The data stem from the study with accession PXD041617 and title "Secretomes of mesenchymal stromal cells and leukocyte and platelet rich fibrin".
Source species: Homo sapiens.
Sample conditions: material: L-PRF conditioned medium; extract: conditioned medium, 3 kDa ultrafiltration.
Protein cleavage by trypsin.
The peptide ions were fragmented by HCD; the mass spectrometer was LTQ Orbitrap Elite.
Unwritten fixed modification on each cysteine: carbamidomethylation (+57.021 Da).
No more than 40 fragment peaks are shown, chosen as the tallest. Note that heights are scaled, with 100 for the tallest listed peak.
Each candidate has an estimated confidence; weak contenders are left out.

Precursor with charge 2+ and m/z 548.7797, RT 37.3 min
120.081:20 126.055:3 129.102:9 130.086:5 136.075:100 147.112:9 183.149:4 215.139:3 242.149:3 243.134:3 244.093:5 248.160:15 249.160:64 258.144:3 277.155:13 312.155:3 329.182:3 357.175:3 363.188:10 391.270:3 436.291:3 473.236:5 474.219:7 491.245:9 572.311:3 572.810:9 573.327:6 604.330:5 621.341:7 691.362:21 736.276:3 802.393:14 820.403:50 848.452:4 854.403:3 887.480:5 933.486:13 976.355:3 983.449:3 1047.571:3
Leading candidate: YLESLQDTK
Confidence in the match: confident, 99%
PTMs: none; Molecular formula: C48H77N11O18; Precursor error: +0.0 ppm; Explained intensity: 81%; Bonds covered: 8 of 8; Protein match: Apolipoprotein B-100 (APOB, P04114); Location: 2480-2488; Neutral mass: 1095.545 Da; Order not shown by the fragments: none
Matched peaks:
  147.112 y1
  248.160 y2
  363.188 y3
  491.245 y4
  604.330 y5
  691.362 y6
  820.403 y7
  933.486 y8
  277.155 b2
  129.102 y1-H2O
  130.086 y1-NH3
  473.236 y4-H2O
  474.219 y4-NH3
  802.393 y7-H2O
  249.160 a2
  215.139 LE-CO internal
  242.149 LQ internal
  243.134 LE internal
  244.093 QD internal
  329.182 SLQ internal
  357.175 LQD internal
  136.075 Imm-Y